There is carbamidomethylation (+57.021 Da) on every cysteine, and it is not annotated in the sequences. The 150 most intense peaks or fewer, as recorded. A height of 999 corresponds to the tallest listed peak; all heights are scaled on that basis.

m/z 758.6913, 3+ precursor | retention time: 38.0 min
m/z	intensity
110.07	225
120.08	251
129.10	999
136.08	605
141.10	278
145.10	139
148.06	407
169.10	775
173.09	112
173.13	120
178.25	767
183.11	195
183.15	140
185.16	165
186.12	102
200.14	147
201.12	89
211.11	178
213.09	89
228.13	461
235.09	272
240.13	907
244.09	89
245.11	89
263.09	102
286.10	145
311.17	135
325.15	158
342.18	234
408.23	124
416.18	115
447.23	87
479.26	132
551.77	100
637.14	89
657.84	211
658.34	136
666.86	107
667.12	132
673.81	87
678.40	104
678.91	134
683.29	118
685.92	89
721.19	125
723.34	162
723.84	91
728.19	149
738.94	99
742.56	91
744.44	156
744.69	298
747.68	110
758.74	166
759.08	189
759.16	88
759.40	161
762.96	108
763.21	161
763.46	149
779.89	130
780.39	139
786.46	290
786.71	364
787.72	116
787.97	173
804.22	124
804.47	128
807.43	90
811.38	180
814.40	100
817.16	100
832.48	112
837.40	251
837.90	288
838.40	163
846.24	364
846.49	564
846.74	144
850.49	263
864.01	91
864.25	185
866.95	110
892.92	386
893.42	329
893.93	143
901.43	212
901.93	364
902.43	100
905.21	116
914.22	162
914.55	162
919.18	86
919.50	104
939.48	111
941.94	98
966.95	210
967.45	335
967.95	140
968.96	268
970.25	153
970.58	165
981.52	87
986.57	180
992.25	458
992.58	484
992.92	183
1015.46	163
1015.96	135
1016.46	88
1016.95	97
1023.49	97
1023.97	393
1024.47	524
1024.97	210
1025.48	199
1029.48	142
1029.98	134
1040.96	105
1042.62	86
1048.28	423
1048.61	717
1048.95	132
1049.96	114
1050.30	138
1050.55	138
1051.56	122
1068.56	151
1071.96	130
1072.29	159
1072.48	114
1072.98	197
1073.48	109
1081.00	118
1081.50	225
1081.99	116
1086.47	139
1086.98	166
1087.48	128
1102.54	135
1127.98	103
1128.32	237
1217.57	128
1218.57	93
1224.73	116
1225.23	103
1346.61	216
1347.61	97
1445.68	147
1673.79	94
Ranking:
- LNNMQDLVEDYKKKYEDE (very strong)
Mods: none
Theoretical neutral mass: 2273.0522 Da
Share of listed intensity explained: 34%
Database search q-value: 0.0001
Neutral mass: 2273.052 Da
Identified fragments: [(136.08, "Y immonium"), (1024.47, "y16(2+) iso1"), (228.13, "b2"), (148.06, "y1"), (1023.97, "y16(2+)"), (892.92, "y14-17(2+)"), (901.93, "y14(2+) iso1"), (967.45, "y15(2+) iso1"), (893.42, "y14-17(2+) iso1"), (837.90, "y13(2+) iso1"), (837.40, "y13(2+)"), (342.18, "b3"), (1081.50, "y17(2+) iso1"), (1346.61, "y10"), (901.43, "y14(2+)"), (1024.97, "y16(2+) iso2"), (966.95, "y15(2+)"), (1025.48, "y16(2+) iso3"), (1072.98, "y17-17(2+) iso1"), (811.38, "y6"), (211.11, "b2-17"), (838.40, "y13(2+) iso2"), (1015.46, "y16-17(2+)"), (723.34, "y11(2+)"), (325.15, "b3-17"), (1445.68, "y11"), (200.14, "a2"), (893.93, "y14-17(2+) iso2"), (967.95, "y15(2+) iso2"), (780.39, "y12(2+) iso1"), (1015.96, "y16-17(2+) iso1"), (1102.54, "y8"), (779.89, "y12(2+)"), (1217.57, "y9"), (683.29, "y5"), (1081.00, "y17(2+)"), (1081.99, "y17(2+) iso2"), (1072.48, "y17-17(2+)"), (939.48, "y7"), (1073.48, "y17-17(2+) iso2"), (263.09, "y2"), (551.77, "y8(2+)"), (902.43, "y14(2+) iso2"), (1347.61, "y10 iso1"), (1673.79, "y13"), (1218.57, "y9 iso1"), (723.84, "y11(2+) iso1"), (1016.46, "y16-17(2+) iso2"), (673.81, "y10(2+)")]

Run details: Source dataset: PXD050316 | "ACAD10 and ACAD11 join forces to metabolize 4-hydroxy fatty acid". The sample material stems from Homo sapiens. Conditions of this sample: material: cell lysate affinity pull-down; extract: anti-HA pull-down. Enzyme used for proteolysis: Glu-C. Acquired on Orbitrap Fusion Lumos with HCD.